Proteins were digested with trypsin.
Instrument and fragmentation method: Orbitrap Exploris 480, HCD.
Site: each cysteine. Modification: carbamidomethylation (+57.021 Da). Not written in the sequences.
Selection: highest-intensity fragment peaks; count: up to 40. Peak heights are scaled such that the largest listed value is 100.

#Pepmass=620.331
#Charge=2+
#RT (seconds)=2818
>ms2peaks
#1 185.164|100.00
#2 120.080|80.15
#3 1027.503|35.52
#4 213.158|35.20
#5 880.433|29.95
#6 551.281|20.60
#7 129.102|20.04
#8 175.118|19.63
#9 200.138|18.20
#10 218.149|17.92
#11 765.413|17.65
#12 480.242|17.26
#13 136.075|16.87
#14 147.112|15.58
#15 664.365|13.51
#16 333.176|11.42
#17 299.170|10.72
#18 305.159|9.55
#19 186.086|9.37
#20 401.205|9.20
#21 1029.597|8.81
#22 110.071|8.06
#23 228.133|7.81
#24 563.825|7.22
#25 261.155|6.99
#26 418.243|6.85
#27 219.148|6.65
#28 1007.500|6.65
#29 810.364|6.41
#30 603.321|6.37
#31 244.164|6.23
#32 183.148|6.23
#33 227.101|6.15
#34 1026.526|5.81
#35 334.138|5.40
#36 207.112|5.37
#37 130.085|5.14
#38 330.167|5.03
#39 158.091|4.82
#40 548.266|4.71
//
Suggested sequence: IVFN(deam)TLAFDAK [very strong]
Calculated mass: 1238.6547 Da
Observed mass: 1238.647 Da
Assigned peaks: a2 at 185.16, Imm-F at 120.08, y9 at 1027.50, b2 at 213.16, y8 at 880.43, y5 at 551.28, y1-H2O at 129.10, y2-H2O at 200.14, y2 at 218.15, y7 at 765.41, y4 at 480.24, y1 at 147.11, y6 at 664.37, y3 at 333.18, internal AFD at 334.14, y1-NH3 at 130.09, internal N(deam)TL at 330.17